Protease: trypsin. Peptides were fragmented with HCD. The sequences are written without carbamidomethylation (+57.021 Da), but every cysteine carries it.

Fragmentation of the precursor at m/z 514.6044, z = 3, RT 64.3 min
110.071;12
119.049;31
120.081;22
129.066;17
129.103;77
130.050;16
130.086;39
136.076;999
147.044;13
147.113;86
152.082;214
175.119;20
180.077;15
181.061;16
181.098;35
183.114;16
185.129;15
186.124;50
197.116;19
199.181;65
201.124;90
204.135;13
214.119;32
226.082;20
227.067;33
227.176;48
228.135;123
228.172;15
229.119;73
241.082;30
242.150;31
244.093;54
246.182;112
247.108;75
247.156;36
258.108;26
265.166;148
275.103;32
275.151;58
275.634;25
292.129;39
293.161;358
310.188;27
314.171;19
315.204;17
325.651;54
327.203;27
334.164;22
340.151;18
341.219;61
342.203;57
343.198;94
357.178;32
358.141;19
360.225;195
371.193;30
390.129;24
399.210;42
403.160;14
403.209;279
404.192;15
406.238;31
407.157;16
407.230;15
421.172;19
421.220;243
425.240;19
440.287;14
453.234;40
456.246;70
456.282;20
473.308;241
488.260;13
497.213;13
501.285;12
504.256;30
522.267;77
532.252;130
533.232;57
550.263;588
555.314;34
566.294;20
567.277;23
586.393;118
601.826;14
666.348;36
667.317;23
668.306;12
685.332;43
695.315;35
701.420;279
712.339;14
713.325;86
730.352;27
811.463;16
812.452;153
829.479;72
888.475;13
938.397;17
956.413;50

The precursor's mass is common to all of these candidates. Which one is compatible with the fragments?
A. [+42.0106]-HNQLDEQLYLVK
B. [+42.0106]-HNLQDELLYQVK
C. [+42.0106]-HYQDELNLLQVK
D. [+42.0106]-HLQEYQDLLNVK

Answer: D

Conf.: very strong, 99%
Assignments: 110.071 -> immonium H; 129.103 -> y1-H2O; 130.086 -> y1-NH3; 136.076 -> immonium Y; 147.113 -> y1; 152.082 -> a1; 180.077 -> b1; 186.124 -> int. NV-CO; 199.181 -> int. LL-CO; 201.124 -> int. DL-CO; 214.119 -> int. NV; 227.176 -> int. LL; 228.135 -> int. LN; 228.172 -> y2-H2O; 229.119 -> int. DL; 242.150 -> int. LQ; 244.093 -> int. QD; 246.182 -> y2; 258.108 -> int. QE; 265.166 -> a2; 275.151 -> b2-H2O; 275.634 -> b4^2; 292.129 -> int. YQ; 293.161 -> b2; 327.203 -> int. LNV; 341.219 -> int. LLN; 342.203 -> int. DLL; 343.198 -> y3-NH3; 357.178 -> int. QDL; 360.225 -> y3; 371.193 -> int. LQE; 403.160 -> int. QEY-H2O; 403.209 -> b3-H2O; 404.192 -> b3-NH3; 406.238 -> y7-H2O^2; 407.157 -> int. YQD; 421.172 -> int. QEY; 421.220 -> b3; 440.287 -> int. LLNV; 456.246 -> int. DLLN; 456.282 -> y4-NH3; 473.308 -> y4; 488.260 -> y8-NH3^2; 522.267 -> a4; 532.252 -> b4-H2O; 533.232 -> b4-NH3; 550.263 -> b4; 586.393 -> y5; 685.332 -> a5; 695.315 -> b5-H2O; 701.420 -> y6; 713.325 -> b5; 811.463 -> y7-H2O; 812.452 -> y7-NH3; 829.479 -> y7; 938.397 -> b7-H2O; 956.413 -> b7